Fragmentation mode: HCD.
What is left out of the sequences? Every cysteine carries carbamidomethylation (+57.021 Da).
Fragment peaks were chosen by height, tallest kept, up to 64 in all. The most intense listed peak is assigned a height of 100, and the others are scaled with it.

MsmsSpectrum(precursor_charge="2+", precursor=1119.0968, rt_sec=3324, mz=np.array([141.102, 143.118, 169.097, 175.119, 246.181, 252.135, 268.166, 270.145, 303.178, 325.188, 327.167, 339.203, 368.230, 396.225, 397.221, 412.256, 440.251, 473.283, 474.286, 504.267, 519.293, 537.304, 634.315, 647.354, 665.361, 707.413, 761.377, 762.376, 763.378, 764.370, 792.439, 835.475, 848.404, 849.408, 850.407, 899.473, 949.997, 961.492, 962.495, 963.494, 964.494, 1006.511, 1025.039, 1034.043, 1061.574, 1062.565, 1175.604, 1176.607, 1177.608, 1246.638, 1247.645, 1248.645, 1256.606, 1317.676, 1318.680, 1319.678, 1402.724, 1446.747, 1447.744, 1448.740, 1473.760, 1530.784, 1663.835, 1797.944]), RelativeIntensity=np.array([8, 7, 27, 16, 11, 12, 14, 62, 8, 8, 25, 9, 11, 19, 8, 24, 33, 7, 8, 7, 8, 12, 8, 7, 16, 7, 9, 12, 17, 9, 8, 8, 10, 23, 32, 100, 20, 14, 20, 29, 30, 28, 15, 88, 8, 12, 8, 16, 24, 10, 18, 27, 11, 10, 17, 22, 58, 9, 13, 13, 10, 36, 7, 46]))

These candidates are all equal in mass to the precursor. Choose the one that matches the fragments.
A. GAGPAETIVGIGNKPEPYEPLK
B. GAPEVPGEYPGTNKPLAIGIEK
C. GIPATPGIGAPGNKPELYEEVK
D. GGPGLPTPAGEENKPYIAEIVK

(C)
b and y ions matched to peaks: 0 for A, 0 for B, 17 for C and 1 for D.

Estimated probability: 99%
Assigned peaks: 899.473 y17++, 1034.043 y20++, 270.145 int PAT, 1402.724 y12, 1797.944 y17, 1530.784 y14, 440.251 b5, 1006.511 y8, 169.097 int PA, 1248.645 y10, 327.167 int ATPG, 412.256 a5, 949.997 y18++, 396.225 int PGIGA, 1025.039 y20-H2O++, 268.166 b3, 537.304 b6, 252.135 int PAT-H2O, 246.181 y2, 1473.760 y13, 339.203 b4, 519.293 b6-H2O, 325.188 int PGIG, 835.475 b10, 141.102 int PA-CO, 397.221 int PGNK, 143.118 a2, 707.413 b8, 504.267 y4